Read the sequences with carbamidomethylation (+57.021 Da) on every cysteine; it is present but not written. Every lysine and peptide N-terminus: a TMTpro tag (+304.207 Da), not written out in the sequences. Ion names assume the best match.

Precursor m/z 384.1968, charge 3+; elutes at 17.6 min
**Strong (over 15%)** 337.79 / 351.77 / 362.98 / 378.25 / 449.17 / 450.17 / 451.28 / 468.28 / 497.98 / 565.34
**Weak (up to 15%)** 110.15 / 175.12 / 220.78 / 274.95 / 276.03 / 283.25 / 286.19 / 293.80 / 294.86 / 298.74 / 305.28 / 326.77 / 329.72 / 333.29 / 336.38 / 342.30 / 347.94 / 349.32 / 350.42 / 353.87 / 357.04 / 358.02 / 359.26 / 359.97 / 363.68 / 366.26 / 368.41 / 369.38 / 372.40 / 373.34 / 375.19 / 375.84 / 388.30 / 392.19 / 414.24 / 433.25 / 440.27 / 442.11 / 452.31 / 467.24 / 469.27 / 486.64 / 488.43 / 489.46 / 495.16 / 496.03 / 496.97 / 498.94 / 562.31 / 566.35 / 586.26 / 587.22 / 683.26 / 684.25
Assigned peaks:
110.15 → Imm-H
175.12 → y1
342.30 → y6^2
351.77 → b3^2
375.19 → y3-NH3
378.25 → parent-H2O^3
392.19 → y3
440.27 → a1
449.17 → y4
450.17 → y4 13C
468.28 → b1
469.27 → b1 13C
565.34 → b2
566.35 → b2 13C
586.26 → y5
587.22 → y5 13C
683.26 → y6
684.25 → y6 13C
Best hit: YPHGGCR (confidence 0.95)
Chemical formula: C43[13C]7H76N14[15N]2O13S
Calculated mass: 1149.5674 Da
Matched intensity: 47%
Order taken from the database: G5-C6

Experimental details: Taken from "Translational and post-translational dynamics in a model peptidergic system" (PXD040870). Sample species: Rattus norvegicus. Sample conditions: strain: Sprague Dawley; material: supraoptic nucleus (neuronal cell bodies); group: treatments mixed within TMT plex: control and 48 h water deprivation; fraction: 13. Enzyme: trypsin. Measured on Orbitrap Fusion Lumos (CID). Fragments were measured at unit resolution, so match them within 0.5 m/z.